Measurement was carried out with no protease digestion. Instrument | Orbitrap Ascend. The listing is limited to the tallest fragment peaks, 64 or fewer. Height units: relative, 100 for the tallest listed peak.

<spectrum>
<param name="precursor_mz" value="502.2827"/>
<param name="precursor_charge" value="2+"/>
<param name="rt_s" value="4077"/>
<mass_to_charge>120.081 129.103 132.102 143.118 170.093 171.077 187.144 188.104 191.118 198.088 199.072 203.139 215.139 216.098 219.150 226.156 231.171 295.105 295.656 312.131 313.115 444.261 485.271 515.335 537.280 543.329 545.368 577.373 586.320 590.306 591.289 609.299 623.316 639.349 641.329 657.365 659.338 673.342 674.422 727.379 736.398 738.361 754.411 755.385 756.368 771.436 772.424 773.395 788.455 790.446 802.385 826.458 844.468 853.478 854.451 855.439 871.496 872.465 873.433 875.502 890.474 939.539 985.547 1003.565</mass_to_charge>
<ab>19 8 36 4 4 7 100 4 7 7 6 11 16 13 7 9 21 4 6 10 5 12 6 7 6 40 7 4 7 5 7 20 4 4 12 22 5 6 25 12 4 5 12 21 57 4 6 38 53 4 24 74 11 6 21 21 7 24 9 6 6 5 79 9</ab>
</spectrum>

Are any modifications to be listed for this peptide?
No.

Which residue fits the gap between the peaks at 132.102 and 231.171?
The interval measures 99.069 and matches valine (V), residue mass 99.068.

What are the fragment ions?
y1 at 132.102, y2 at 231.171, y5 at 577.373, y6 at 674.422, y8 at 875.502, b2 at 216.098, b7 at 773.395, b8 at 872.465, y7-NH3 at 771.436, b2-H2O at 198.088, b2-NH3 at 199.072, b3-H2O at 312.131, b3-NH3 at 313.115, b5-H2O at 537.280, b6-NH3 at 609.299, b7-H2O at 755.385, b7-NH3 at 756.368, b8-H2O at 854.451, b8-NH3 at 855.439, a2 at 188.104, a8 at 844.468, int PK at 226.156, int PKAF at 444.261, int PKAFV at 543.329, imm. F at 120.081

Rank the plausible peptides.
QSNPKAFVL
ID confidence: very high